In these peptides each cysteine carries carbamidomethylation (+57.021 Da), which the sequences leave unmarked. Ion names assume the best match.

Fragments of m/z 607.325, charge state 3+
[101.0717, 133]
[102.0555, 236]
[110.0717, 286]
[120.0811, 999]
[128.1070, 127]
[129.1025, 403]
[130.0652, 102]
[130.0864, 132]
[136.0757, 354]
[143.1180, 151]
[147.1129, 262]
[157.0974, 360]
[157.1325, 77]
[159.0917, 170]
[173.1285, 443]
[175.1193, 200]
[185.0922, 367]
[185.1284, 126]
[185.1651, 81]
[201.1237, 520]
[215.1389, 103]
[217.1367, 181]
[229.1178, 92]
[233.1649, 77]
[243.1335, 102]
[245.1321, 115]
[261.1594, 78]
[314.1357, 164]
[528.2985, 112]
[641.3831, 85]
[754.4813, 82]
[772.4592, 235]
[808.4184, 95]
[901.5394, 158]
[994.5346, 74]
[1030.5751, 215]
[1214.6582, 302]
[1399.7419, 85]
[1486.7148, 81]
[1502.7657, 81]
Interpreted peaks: nothing assigned
Likeliest peptide: unknown
Neutral mass: 1818.953 Da

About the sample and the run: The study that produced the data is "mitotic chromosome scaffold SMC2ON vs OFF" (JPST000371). Source organism: Gallus gallus. Mitotic chromosome scaffolds isolated from SILAC-labelled cells with SMC2 on or off, mixed, digested and analysed by LC-MS/MS with HCD on an LTQ Orbitrap Velos. Recorded for this sample: material: mitotic chromosome scaffold; silac mix: SMC2 on versus SMC2 off. Cleaved with trypsin. Instrument for these spectra: LTQ Orbitrap Velos.